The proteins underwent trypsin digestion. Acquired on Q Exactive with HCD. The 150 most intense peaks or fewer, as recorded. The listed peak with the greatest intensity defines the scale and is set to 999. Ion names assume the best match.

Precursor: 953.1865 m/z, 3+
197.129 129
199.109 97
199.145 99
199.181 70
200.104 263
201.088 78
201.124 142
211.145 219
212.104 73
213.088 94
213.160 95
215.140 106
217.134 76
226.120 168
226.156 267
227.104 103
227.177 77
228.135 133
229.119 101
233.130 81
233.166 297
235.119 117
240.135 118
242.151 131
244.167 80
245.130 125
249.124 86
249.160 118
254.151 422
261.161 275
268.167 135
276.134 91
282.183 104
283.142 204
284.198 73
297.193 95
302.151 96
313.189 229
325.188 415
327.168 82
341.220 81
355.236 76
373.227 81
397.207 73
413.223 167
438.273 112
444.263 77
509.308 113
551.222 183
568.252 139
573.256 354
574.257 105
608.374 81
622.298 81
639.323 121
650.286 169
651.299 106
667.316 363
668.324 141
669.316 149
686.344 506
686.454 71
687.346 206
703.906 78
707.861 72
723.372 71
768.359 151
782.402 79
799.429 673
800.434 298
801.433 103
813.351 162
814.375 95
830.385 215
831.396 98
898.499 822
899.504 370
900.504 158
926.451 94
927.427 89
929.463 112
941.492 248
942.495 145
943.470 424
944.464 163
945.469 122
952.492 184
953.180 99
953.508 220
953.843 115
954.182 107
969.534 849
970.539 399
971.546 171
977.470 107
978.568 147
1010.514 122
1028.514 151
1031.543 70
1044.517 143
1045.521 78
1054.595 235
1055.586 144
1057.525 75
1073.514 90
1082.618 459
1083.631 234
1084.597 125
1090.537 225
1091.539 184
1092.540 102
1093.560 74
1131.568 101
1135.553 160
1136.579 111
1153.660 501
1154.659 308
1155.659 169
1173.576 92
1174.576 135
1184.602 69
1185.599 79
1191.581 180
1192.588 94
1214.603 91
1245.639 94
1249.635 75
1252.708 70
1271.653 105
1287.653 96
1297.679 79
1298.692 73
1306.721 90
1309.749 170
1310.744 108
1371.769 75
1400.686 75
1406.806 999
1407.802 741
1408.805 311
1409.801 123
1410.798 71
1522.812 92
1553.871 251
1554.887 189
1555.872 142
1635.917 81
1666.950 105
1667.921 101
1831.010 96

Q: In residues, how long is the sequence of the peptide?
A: A total of 26 residues.

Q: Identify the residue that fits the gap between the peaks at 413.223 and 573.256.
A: A residue mass of 160.031, that of cysteine (C) with carbamidomethylation, matches the observed gap of 160.033.

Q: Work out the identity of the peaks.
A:
413.223 y3 +HTR
573.256 y4 +C[Carbamidomethyl]
686.344 y5 +L
799.429 y6 +I
898.499 y7 +V
969.534 y8 +A
1082.618 y9 +L
1153.660 y10 +A
1252.708 y11 +V
1309.749 y12 +G
1406.806 y13 +P
703.906 y13^2
1553.871 y14 +F
1666.950 y15 +I
261.161 b2 +IF
929.463 b9
1028.514 b10 +V
1191.581 b11 +Y
669.316 y5-NH3
782.402 y6-NH3
1010.514 b10-H2O
1173.576 b11-H2O
1174.576 b11-NH3
1287.653 b12-NH3
233.166 a2
953.180 p^3
199.109 TP internal
199.181 IL-CO internal
213.160 VI internal
217.134 FP-CO internal
227.177 IL internal
228.135 GVA internal
245.130 FP internal
249.124 FT internal
254.151 PGV internal
283.142 PGQ internal
284.198 VAL internal
302.151 FPG internal
325.188 PGVA internal
341.220 GVAL internal
355.236 VALA internal
438.273 PGVAL internal
509.308 PGVALA internal
568.252 PGQGNN internal
574.257 y4 M+1
687.346 y5 M+1
800.434 y6 M+1
801.433 y6 M+2
899.504 y7 M+1
900.504 y7 M+2
953.508 p^3 M+1
953.843 p^3 M+2
954.182 p^3 M+3
970.539 y8 M+1
971.546 y8 M+2
1083.631 y9 M+1
1154.659 y10 M+1
1155.659 y10 M+2
1192.588 b11 M+1
1310.744 y12 M+1
1407.802 y13 M+1
1408.805 y13 M+2
1409.801 y13 M+3
1554.887 y14 M+1

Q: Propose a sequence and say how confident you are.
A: IFTPGQGNNVYIFPGVALAVILC[Carbamidomethyl]HTR (high)

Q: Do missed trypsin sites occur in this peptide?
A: Zero.

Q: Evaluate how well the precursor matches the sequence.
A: Using the theoretical m/z of 953.1776, one obtains an error of +9.4 ppm.

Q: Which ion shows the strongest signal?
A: The peak at m/z 1406.806 is y13: the last 13 residues (PGVALAVILCHTR), charge 1+.